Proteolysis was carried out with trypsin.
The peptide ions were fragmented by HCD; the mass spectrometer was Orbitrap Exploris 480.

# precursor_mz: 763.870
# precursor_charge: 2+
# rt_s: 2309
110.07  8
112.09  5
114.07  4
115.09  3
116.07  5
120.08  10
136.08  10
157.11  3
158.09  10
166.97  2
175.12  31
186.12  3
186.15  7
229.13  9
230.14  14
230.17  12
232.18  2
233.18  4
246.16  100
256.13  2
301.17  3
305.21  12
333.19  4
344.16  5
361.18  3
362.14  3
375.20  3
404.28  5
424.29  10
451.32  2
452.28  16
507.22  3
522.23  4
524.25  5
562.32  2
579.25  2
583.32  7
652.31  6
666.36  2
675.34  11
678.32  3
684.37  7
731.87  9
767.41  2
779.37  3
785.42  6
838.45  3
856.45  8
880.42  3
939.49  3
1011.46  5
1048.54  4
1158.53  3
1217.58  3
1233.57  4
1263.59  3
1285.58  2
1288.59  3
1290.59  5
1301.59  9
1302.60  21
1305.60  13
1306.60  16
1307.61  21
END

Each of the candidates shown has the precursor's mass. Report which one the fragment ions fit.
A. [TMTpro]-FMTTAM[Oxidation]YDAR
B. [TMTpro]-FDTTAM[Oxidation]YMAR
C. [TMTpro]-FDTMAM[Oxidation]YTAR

The answer is A.

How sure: 0.99
Explained peaks: 112.09 = imm(R-NH3) | 120.08 = imm(F) | 136.08 = imm(Y) | 157.11 = y1-H2O | 158.09 = y1-NH3 | 175.12 = y1 | 229.13 = y2-NH3 | 246.16 = y2 | 305.21 = cleaved tag | 344.16 = y3-NH3 | 361.18 = y3 | 424.29 = a1 | 452.28 = b1 | 507.22 = y4-NH3 | 524.25 = y4 | 583.32 = b2 | 666.36 = b3-H2O | 678.32 = y6-CH4SO | 684.37 = b3 | 731.87 = precursor-CH4SO(2+) | 767.41 = b4-H2O | 779.37 = y7-CH4SO | 785.42 = b4 | 838.45 = b5-H2O | 856.45 = b5 | 880.42 = y8-CH4SO | 939.49 = b6-CH4SO | 1011.46 = y9-CH4SO | 1217.58 = b8-CH4SO